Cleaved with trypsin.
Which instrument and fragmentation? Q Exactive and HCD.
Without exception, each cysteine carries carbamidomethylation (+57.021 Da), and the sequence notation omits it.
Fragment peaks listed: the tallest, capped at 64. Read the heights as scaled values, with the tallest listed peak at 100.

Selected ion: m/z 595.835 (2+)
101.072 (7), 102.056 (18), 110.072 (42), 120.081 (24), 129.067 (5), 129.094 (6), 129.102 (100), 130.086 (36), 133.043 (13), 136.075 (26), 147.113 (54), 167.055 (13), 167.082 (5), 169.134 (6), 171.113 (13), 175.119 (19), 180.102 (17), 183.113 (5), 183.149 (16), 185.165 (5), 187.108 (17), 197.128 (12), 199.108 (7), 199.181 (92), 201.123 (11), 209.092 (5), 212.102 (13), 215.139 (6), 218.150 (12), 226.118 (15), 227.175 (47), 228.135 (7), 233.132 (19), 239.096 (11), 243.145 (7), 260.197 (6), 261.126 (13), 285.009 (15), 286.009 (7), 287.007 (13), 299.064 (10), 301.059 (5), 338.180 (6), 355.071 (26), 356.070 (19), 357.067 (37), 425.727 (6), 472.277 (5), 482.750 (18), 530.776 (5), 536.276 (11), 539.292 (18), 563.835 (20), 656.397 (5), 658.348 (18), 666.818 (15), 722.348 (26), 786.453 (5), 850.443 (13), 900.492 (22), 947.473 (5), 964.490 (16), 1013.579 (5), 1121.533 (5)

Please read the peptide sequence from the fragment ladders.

At charge 2+, a precursor m/z of 595.835 gives a neutral mass of 1189.655 Da.

y ions read from the C-terminal end; the starting point is water plus a proton (19.018):
y1 147.113: +128.095 = K
y2 260.197: +113.084 = L/I
y4 536.276: +276.079 = a gap that fits E + M(+15.99) (order open)
y5 722.348: +186.072 = W
y6 850.443: +128.095 = K
y7 964.490: +114.047 = N
MH+ minus the last y ion: 226.17 = a mass that would fit L/I + L/I

From these steps alone: [gap 226.17]NKW[gap 276.079]LK. Each L may be isoleucine.

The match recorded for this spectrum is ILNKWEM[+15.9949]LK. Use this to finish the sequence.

226.17 = IL (calculated 226.168)
276.079 = EM[+15.9949] (calculated 276.078)
Peptide mass: 1189.653 Da (calculated).

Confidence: confident, 99%
Peak assignments: 129.102 (y1-18), 199.181 (a2), 147.113 (y1), 227.175 (b2), 130.086 (y1-17), 722.348 (y5), 900.492 (y7-64), 563.835 (precursor-64^2), 539.292 (y8^2), 482.750 (y7^2), 102.056 (imm. E), 964.490 (y7), 850.443 (y6), 536.276 (y4), 260.197 (y2), 425.727 (y6^2), 786.453 (y6-64), 947.473 (y7-17), 1013.579 (y8-64), 472.277 (y4-64), 530.776 (y8-17^2)